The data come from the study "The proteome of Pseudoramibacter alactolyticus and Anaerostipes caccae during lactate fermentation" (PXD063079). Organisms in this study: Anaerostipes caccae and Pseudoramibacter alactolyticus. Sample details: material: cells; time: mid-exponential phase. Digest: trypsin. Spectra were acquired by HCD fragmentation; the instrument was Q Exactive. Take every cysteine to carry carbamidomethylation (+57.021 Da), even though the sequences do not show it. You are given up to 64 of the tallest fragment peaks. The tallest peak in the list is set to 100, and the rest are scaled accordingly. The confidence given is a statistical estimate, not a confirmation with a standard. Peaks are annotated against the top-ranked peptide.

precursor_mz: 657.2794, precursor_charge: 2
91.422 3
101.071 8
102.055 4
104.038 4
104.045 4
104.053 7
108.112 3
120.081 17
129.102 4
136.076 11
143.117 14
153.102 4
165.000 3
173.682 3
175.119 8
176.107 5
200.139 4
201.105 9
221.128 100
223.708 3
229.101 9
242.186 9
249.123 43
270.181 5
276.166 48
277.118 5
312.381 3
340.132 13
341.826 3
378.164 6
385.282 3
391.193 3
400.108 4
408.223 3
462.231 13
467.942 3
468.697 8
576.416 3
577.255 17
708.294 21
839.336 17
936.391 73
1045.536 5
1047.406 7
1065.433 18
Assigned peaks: 102.055 is imm E; 104.053 is imm M; 120.081 is imm F; 175.119 is y1; 201.105 is int. PM-CO; 221.128 is a2; 229.101 is int. PM; 249.123 is b2; 276.166 is y2; 277.118 is int. FE; 378.164 is b3; 391.193 is y3; 462.231 is y4; 468.697 is y8^2; 577.255 is y5; 708.294 is y6; 839.336 is y7; 936.391 is y8; 1065.433 is y9
ID: TFEPMMDADTR
Posterior probability: 99%
Elemental formula: C54H84N14O20S2 | Monoisotopic mass: 1312.5428 Da | Share of listed intensity explained: 76% | Cleavages seen: 9 of 10 | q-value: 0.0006 | From protein: Glycerol kinase (glpK, E6MJW5) | Precursor neutral mass: 1312.544 Da